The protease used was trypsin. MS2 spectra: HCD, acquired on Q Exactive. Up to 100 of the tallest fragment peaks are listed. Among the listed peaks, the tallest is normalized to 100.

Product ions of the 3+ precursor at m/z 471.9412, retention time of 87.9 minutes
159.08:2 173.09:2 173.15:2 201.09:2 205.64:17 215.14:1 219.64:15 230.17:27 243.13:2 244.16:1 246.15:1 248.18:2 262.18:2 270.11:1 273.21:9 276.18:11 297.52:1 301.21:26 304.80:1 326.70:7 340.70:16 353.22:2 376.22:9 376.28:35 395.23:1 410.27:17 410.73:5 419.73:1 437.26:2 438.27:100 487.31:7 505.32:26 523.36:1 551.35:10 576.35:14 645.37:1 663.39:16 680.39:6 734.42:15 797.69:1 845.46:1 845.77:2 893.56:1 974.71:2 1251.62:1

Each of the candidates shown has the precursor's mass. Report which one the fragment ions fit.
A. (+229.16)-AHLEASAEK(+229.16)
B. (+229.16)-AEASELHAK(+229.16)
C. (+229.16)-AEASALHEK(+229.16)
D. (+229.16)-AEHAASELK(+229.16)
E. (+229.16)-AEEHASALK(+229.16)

Select A ((+229.16)-AHLEASAEK(+229.16)). How many b and y ions does each candidate match? 14 for A, 2 for B, 3 for C, 3 for D and 2 for E.

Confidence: confident
Interpreted peaks: 159.08 internal AS | 173.09 internal EA-CO | 201.09 internal EA | 215.14 internal LE-CO | 219.64 b2^2+ | 230.17 intact tag | 243.13 internal LE | 244.16 y2-H2O^2+ | 273.21 a1 | 276.18 b3^2+ | 301.21 b1 | 340.70 b4^2+ | 376.22 b5^2+ | 376.28 y1 | 410.27 a2 | 410.73 b6-H2O^2+ | 419.73 b6^2+ | 438.27 b2 | 487.31 y2-H2O | 505.32 y2 | 523.36 a3 | 551.35 b3 | 576.35 y3 | 645.37 y4-H2O | 663.39 y4 | 680.39 b4 | 734.42 y5 | 845.46 y6-H2O